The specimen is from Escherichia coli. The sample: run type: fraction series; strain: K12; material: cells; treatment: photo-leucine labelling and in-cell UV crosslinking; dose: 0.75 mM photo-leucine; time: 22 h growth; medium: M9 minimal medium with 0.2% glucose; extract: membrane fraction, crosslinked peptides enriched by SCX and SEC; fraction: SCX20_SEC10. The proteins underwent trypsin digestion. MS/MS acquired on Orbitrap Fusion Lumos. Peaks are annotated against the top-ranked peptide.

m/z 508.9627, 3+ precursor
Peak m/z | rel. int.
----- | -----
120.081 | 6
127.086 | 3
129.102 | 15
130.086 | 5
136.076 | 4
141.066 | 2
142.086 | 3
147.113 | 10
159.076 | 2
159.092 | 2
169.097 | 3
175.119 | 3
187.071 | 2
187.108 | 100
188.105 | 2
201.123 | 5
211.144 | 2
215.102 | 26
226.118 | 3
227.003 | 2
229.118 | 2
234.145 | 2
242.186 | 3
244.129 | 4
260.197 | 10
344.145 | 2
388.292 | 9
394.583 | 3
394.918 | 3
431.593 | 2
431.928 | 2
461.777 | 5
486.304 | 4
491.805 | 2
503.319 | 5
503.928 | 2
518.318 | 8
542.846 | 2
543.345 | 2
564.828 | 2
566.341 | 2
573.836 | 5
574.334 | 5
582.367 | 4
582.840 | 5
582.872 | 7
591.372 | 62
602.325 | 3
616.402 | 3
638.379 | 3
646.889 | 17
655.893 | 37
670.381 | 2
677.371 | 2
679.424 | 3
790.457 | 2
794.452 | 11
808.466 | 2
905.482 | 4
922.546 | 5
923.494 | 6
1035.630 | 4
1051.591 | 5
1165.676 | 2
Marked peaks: 147.113: y1, 260.197: y2, 388.292: y3, 503.319: y4, 616.402: y5, 486.304: y8²⁺, 542.846: y9²⁺, 591.372: y10²⁺, 394.583: y10³⁺, 655.893: y11²⁺, 215.102: b2, 344.145: b3, 129.102: y1-H2O, 130.086: y1-NH3, 242.186: y2-H2O, 582.367: y10-H2O²⁺, 646.889: y11-H2O²⁺, 187.108: a2, 201.123: internal VE-CO, 211.144: internal PI, 229.118: internal VE, 244.129: internal DK, 566.341: internal PIRQA, 679.424: internal PIRQAL, 394.918: y10³⁺ isotope, 543.345: y9²⁺ isotope
Best match: DVEPIRQALDKLK - firm, 99%
Modified residues: none
Chemical formula: C67H117N19O21
Precursor mass error: -0.6 ppm
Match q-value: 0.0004
Organism: Escherichia coli
Stretches of unproven order: D1-V2, R6-A8